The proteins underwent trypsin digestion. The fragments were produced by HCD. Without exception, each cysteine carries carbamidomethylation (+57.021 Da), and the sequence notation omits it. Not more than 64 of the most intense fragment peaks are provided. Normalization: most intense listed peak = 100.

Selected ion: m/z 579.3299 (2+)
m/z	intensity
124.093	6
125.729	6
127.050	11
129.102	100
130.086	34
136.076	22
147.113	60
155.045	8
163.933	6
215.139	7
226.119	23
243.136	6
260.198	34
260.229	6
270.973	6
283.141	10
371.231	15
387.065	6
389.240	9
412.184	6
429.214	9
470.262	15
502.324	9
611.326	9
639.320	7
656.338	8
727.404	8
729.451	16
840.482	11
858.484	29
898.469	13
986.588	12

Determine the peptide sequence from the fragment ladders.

With m/z 579.3299 and charge 2+, the precursor has a neutral mass of 1156.645 Da.

With water plus a proton (19.018) as the starting point, the y ladder from the C-terminus reads:
y1 147.113: +128.095 = K
y2 260.198: +113.085 = L/I
y3 389.240: +129.042 = E
y4 502.324: +113.084 = L/I
y6 729.451: +227.127 = possibly A + R, or L/I + N, or Q + V (order not shown)
y7 858.484: +129.033 = E
y8 986.588: +128.104 = K
Delta mass, final y ion to intact peptide (MH+): 171.06 = possibly G + N (order not shown)

The b series is read from the N-terminus and starts from a proton (1.007):
b? 429.214: +428.207 = a stretch of undetermined residues
b? 656.338: +227.124 = possibly A + R, or L/I + N, or Q + V (order not shown)
b? 898.469: +242.131 = possibly E + L/I, or K + N (order not shown)
Going from the last b ion to the whole peptide (MH+ minus water): 241.17 = possibly K + L/I (order not shown)

Result: [171.06 Da]KE[227.124 Da]LELK, incomplete where a mass is shown. Read L as L or I.

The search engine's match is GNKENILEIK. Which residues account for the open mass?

- GN: calculated 171.064, observed 171.06
- NI: calculated 227.127, observed 227.124
Whole peptide: calculated 1156.645 Da, measured 1156.645.

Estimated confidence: near certain, 99%
Fragment annotation: 129.10 y1-H2O; 130.09 y1-NH3; 147.11 y1; 155.05 b2-NH3; 215.14 internal-LE-CO; 243.14 internal-LE; 260.20 y2; 283.14 b3-NH3; 371.23 y3-H2O; 389.24 y3; 412.18 b4-NH3; 429.21 b4; 470.26 internal-ENIL; 502.32 y4; 656.34 b6; 729.45 y6; 840.48 y7-H2O; 858.48 y7; 898.47 b8; 986.59 y8